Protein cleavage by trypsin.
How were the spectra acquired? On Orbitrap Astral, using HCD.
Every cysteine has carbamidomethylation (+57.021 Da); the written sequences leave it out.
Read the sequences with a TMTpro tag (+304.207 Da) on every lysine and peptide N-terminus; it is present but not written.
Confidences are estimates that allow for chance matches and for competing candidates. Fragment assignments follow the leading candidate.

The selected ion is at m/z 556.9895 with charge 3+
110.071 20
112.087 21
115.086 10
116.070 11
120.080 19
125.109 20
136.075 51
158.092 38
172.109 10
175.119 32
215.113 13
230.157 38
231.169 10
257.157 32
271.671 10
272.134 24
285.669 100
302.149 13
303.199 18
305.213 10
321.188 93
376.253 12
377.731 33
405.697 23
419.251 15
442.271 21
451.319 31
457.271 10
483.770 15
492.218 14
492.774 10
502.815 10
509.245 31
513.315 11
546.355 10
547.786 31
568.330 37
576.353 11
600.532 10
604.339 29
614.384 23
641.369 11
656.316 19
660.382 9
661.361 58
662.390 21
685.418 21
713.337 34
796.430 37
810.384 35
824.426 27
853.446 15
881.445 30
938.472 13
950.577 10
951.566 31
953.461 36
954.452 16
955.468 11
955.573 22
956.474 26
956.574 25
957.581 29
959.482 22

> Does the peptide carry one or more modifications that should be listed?
None to report.

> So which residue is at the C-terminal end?
K, lysine.

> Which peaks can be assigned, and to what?
451.319: y1; 614.384: y2; 685.418: y3; 376.253: b1; 513.315: b2; 257.157: b2^2; 285.669: b3^2; 641.369: b4; 321.188: b4^2; 377.731: b5^2; 492.774: b7^2; 419.251: b6-H2O^2; 483.770: b7-H2O^2; 110.071: imm(H); 136.075: imm(Y); 305.213: intact tag

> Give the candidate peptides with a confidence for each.
AHGALTEAYK (secure, 99%)

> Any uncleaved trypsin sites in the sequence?
There are none.

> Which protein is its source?
Intraflagellar transport protein 140 homolog (IFT140, Q96RY7), residues 1303 to 1312.